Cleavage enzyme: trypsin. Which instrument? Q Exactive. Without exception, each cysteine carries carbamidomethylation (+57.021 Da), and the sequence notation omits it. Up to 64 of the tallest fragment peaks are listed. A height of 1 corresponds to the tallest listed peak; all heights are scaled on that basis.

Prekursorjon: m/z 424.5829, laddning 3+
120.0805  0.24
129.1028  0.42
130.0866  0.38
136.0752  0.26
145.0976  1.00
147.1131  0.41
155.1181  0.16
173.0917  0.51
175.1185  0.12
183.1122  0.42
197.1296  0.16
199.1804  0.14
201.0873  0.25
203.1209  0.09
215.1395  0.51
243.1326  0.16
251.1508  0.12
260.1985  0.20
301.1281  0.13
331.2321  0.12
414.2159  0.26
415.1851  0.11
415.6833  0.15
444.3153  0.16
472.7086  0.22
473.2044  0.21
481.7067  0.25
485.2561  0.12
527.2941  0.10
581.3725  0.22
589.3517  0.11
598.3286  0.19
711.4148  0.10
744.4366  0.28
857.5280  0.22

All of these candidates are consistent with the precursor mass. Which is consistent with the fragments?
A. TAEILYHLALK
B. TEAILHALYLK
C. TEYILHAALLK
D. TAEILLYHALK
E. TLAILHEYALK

A, i.e. TAEILYHLALK.

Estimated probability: 99%
Identified fragments:
  147.11 y1
  260.20 y2
  331.23 y3
  444.32 y4
  581.37 y5
  744.44 y6
  857.53 y7
  173.09 b2
  129.10 y1-H2O
  130.09 y1-NH3
  145.10 a2
  201.09 int(AE)
  215.14 int(EI-CO)
  243.13 int(EI)
  251.15 int(HL)
  301.13 int(YH)
  527.29 int(ILYH)
  136.08 Imm-Y